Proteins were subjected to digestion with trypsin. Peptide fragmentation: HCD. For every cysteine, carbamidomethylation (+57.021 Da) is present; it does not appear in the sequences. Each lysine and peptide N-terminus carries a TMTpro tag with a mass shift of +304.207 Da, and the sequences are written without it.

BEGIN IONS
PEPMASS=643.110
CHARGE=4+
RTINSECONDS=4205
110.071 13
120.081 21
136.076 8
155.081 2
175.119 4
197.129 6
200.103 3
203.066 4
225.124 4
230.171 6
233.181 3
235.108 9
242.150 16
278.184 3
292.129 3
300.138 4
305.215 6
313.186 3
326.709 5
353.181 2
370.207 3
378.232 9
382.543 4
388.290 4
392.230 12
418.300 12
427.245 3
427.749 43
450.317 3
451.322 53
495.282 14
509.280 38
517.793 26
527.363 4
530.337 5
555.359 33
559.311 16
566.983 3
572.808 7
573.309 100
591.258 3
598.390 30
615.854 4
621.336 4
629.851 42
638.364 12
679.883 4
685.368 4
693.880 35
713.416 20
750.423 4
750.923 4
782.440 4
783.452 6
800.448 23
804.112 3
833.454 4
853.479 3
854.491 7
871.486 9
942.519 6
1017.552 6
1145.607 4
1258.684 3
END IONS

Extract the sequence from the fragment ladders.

Precursor (4+) at m/z 643.110: neutral mass 2568.411 Da.

y series from the C-terminal end, starting value H2O + H+ (19.018):
y1 451.322: +432.304 = K(+304.21)
y2 598.390: +147.068 = F
y3 713.416: +115.026 = tentatively D
y4 800.448: +87.032 = S
y5 871.486: +71.038 = A
y6 942.519: +71.033 = A
The gap from the last y ion to the whole peptide (MH+) is 1626.90, which corresponds to an unassigned stretch

b fragments, read from the N-terminus, starting with one proton (1.007):
b1 418.300: +417.293 = L/I with the terminal +304.21
b2 555.359: +137.059 = H
b4 783.452: +228.093 = possibly D + L/I, or E + V, or M + P, or N + N
b5 854.491: +71.039 = A
b6 1017.552: +163.061 = Y
b7 1145.607: +128.055 = Q
b8 1258.684: +113.077 = L/I

Across the two ladders, b 1258.684 to the complement of y 942.519: 369.22 = an unassigned stretch

Partial sequence: LH{228.093}AYQL{369.22}AAS{115.026}FK. Mass does not tell L from I, so L stands for either.

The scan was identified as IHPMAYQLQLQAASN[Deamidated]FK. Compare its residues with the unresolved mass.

Gap 228.093 -> PM (228.093)
Gap 369.22 -> QLQ (369.201)
Gap 115.026 -> N[Deamidated] (115.027)
The peptide's calculated mass is 2568.402 Da.

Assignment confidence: 0.99
Peak identities: 451.322 = y(1) | 598.390 = y(2) | 713.416 = y(3) | 800.448 = y(4) | 871.486 = y(5) | 942.519 = y(6) | 418.300 = b(1) | 555.359 = b(2) | 278.184 = b(2)++ | 326.709 = b(3)++ | 783.452 = b(4) | 392.230 = b(4)++ | 854.491 = b(5) | 427.749 = b(5)++ | 1017.552 = b(6) | 509.280 = b(6)++ | 1145.607 = b(7) | 573.309 = b(7)++ | 1258.684 = b(8) | 629.851 = b(8)++ | 693.880 = b(9)++ | 750.423 = b(10)++ | 782.440 = y(4)-H2O | 853.479 = y(5)-H2O | 427.245 = y(5)-H2O++ | 621.336 = b(8)-NH3++ | 685.368 = b(9)-NH3++ | 527.363 = a(2) | 200.103 = int QA | 203.066 = int SN[Deamidated] | 235.108 = int AY | 242.150 = int QL | 292.129 = int YQ | 300.138 = int PMA | 313.186 = int LQA | 370.207 = int QLQ | 591.258 = int PMAYQ | 110.071 = imm. H | 120.081 = imm. F | 136.076 = imm. Y | 305.215 = whole tag | 750.923 = b(10)++ iso1